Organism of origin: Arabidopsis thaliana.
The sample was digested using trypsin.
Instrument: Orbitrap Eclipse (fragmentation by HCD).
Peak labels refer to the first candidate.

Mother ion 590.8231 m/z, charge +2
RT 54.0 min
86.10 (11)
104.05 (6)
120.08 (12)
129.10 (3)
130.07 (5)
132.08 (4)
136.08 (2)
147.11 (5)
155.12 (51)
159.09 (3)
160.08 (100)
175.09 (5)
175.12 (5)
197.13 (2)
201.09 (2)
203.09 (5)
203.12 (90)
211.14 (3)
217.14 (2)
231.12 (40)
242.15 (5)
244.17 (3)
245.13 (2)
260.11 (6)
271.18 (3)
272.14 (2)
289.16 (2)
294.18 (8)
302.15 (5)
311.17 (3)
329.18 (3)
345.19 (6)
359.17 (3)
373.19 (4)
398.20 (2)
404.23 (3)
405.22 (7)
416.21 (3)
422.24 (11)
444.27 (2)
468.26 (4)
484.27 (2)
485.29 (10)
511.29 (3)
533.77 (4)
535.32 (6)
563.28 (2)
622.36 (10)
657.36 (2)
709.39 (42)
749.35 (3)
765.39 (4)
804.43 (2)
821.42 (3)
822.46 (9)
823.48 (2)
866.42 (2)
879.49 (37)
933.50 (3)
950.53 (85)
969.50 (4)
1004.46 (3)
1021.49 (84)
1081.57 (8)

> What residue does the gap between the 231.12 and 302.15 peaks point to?
Measured gap 71.03 versus residue mass 71.04: a match to alanine (A).

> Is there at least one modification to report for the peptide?
No modification to report.

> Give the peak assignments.
147.11 -> y1 +K, 294.18 -> y2 +F, 422.24 -> y3 +Q, 535.32 -> y4 +L, 622.36 -> y5 +S, 709.39 -> y6 +S, 879.49 -> y8 +GL, 950.53 -> y9 +A, 1081.57 -> y10 +M, 231.12 -> b2 +VM, 302.15 -> b3 +A, 359.17 -> b4 +G, 129.10 -> y1-H2O, 404.23 -> y3-H2O, 405.22 -> y3-NH3, 933.50 -> y9-NH3, 203.12 -> a2, 175.09 -> internal MA-CO, 203.09 -> internal MA, 242.15 -> internal LQ, 260.11 -> internal MAG, 311.17 -> internal SLQ-H2O, 329.18 -> internal SLQ, 373.19 -> internal MAGL, 416.21 -> internal SSLQ, 86.10 -> imm. L/I, 104.05 -> imm. M, 120.08 -> imm. F

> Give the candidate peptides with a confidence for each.
VMAGLSSLQFK, probability 99%

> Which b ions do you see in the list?
b2, b3 and b4.

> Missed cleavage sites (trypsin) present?
Missed cleavages: none.

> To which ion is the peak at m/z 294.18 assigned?
At m/z 294.18 the ion is y2, which denotes the last 2 residues (FK), charge 1+.

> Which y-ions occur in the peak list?
y1, y2, y3, y4, y5, y6, y8, y9 and y10.